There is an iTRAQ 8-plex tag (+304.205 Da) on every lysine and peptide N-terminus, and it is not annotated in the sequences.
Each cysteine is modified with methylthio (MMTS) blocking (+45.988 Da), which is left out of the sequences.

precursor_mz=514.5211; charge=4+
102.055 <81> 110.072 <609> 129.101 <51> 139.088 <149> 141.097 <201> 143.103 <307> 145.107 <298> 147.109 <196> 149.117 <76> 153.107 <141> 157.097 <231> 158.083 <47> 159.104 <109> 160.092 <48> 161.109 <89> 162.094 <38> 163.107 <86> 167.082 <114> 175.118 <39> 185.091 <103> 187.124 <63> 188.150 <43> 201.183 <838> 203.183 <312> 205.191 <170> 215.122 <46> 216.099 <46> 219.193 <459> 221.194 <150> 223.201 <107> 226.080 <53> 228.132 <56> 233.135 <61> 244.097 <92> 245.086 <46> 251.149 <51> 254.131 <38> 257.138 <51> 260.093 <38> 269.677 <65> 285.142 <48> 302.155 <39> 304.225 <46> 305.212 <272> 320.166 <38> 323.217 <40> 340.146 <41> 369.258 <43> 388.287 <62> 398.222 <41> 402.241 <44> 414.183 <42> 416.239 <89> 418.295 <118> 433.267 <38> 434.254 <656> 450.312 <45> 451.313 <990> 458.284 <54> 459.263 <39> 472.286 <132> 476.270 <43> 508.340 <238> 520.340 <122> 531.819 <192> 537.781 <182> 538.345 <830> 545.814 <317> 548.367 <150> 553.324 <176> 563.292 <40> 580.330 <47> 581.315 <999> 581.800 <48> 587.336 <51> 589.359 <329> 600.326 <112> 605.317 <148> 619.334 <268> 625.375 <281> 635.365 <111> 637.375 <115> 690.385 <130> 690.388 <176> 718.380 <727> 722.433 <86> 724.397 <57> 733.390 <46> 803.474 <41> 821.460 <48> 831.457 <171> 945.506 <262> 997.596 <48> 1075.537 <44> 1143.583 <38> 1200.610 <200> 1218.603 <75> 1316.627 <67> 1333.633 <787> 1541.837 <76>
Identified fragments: 451.313 y1, 538.345 y2, 269.677 y2++, 625.375 y3, 722.433 y4, 434.254 b1, 581.315 b2, 718.380 b3, 831.457 b4, 416.239 b4++, 945.506 b5, 537.781 b6++, 1218.603 b8, 1333.633 b9, 520.340 y2-H2O, 1143.583 b7-H2O, 1200.610 b8-H2O, 1316.627 b9-NH3, 553.324 a2, 690.388 a3, 803.474 a4, 157.097 internal PS-CO, 167.082 internal PS-H2O, 185.091 internal PS, 228.132 internal LN, 251.149 internal HL, 102.055 imm. E, 110.072 imm. H, 305.212 whole tag
Likeliest peptide: EFHLNESGDPSSK
ID confidence: 0.99
Other contenders: none
Modified residues: only the fixed ones | Molecular formula: C75[13C]14H139N23[15N]2O30 | Bond coverage: 11 of 12 | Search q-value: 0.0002 | Order taken from the database: S7-G8

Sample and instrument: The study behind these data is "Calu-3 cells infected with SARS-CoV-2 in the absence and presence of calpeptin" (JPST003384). The biological material was derived from Homo sapiens. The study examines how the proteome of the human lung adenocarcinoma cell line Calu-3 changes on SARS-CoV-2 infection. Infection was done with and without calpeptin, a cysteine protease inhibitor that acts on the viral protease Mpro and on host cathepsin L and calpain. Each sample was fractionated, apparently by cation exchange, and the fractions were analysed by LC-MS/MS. Recorded for this sample: strain: Calu-3; material: cells. Protease for the digest: trypsin. The experiment used TripleTOF 5600 as its mass spectrometer.